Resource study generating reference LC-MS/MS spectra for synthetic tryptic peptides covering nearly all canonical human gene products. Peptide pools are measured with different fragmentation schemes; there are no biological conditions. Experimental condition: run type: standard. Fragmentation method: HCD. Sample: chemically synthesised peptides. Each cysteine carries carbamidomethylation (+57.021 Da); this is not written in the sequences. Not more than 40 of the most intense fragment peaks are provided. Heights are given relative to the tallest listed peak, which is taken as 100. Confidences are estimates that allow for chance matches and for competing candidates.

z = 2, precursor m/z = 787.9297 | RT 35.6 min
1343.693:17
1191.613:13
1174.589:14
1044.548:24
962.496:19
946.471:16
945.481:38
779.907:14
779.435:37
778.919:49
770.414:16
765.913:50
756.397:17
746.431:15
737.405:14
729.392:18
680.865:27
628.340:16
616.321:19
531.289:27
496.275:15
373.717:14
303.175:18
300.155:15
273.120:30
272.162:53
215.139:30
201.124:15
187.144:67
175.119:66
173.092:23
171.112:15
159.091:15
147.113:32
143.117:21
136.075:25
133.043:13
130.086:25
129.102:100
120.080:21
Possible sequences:
#1 TLGLEVSELSSRGAR (prob. 99%)
Modified residues: none; Calculated mass: 1573.8424 Da; Matched intensity: 54%
Peak labels: 187.144: a(2)+; 175.119: y(1)+; 272.162: b(3)+; 778.919: prec-H2O++; 945.481: y(9)-NH3+; 215.139: b(2)+; 531.289: y(10)++; 680.865: y(13)++; 1044.548: y(10)-NH3+; 143.117: int LG-CO; 616.321: y(6)-NH3+; 962.496: y(9)+; 303.175: y(3)+; 1343.693: y(13)-NH3+; 496.275: b(5)-H2O+; 300.155: int GLE; 746.431: y(7)+; 171.112: int LG; 201.124: int LS; 737.405: y(14)++; 373.717: y(7)++